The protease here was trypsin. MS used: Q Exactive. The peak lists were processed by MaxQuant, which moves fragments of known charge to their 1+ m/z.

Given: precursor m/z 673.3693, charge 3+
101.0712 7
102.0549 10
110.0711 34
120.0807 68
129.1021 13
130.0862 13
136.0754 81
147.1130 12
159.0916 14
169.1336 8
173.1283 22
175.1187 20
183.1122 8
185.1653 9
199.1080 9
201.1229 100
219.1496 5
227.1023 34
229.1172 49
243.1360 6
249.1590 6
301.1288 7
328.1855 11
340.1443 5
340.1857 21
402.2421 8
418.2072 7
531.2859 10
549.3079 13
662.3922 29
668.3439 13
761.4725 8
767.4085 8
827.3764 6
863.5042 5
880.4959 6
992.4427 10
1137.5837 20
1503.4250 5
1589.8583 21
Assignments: 175.1187 is y1, 418.2072 is y3, 531.2859 is y4, 668.3439 is y5, 767.4085 is y6, 880.4959 is y7, 1589.8583 is y13, 229.1172 is b2, 328.1855 is b3, 201.1229 is a2, 199.1080 is internal TP, 227.1023 is internal PE, 340.1857 is internal PEI, 101.0712 is Imm-Q, 102.0549 is Imm-E, 110.0711 is Imm-H
Hits:
* DLVTPEIIEQLVHLQDR, high
Modified residues: none
Elemental formula: C89H148N24O29
Mass error: +0.8 ppm
Cleavages seen: 9 of 16
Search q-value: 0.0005
Precursor neutral mass: 2017.086 Da
Order not fixed by the main ion series: D1-L2, P5-Q10, Q15-D16